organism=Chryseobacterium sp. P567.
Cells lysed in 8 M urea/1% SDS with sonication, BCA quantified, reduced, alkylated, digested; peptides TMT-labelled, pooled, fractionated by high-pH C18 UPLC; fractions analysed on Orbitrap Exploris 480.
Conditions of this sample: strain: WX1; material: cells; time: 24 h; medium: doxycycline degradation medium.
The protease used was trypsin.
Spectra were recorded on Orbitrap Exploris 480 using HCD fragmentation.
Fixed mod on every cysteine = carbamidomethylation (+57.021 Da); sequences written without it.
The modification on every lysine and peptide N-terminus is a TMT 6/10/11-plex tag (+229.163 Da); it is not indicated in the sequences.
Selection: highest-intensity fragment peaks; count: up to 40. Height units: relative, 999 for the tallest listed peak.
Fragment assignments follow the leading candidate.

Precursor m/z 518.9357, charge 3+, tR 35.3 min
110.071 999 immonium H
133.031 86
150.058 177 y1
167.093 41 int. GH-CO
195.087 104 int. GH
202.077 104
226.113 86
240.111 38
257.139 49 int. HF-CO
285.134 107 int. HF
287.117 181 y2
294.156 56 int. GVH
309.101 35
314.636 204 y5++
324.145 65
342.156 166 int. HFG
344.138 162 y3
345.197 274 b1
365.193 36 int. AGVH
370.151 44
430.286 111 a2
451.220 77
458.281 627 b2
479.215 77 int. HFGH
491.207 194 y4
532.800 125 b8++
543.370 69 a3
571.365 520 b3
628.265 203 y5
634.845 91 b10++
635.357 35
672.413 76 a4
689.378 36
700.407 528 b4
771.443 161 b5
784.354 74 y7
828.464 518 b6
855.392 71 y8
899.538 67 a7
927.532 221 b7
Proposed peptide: DLLEAGVHFGHM
Match probability: 0.99
Modifications: only the fixed ones | Chemical formula: C67[13C]4H108N17[15N]O19S | Theoretical neutral mass: 1553.7863 Da | Error: -0.7 ppm | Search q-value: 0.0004 | Stretches of unproven order: none